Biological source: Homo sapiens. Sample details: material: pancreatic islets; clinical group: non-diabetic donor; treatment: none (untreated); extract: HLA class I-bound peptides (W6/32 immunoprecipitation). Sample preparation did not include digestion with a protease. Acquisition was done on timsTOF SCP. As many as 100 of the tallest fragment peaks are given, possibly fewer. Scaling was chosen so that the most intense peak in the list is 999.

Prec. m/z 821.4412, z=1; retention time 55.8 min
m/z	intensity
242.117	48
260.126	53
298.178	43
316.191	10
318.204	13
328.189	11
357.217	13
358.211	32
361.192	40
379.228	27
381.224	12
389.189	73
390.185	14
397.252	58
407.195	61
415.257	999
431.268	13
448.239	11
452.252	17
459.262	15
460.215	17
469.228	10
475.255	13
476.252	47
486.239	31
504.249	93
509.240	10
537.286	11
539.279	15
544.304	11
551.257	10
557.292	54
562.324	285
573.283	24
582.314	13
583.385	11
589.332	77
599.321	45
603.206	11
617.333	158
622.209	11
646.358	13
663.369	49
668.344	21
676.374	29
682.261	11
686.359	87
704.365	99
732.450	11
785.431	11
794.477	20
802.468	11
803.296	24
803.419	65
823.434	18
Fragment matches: b3 at 260.126; int(PLS) at 298.178; y3 at 318.204; int(FPL) at 358.211; y4-H2O at 397.252; b4 at 407.195; y4 at 415.257; int(TFPL) at 459.262; a5 at 476.252; b5-H2O at 486.239; b5 at 504.249; y5 at 562.324; a6 at 589.332; b6-H2O at 599.321; b6 at 617.333; y6 at 663.369; a7 at 676.374; b7-H2O at 686.359; b7 at 704.365
Best candidate: SATFPLSV (firm, 99%)
PTMs: none
Elemental formula: C38H60N8O12
Monoisotopic mass: 820.4331 Da
Precursor mass error: +1.0 ppm
Cleavages seen: 6 of 7
Protein match: Probable ATP-dependent RNA helicase DDX6 (DDX6, P26196)
Protein positions: 277-284
Organism: Homo sapiens
Observed mass: 820.434 Da
Stretches of unproven order: S1-A2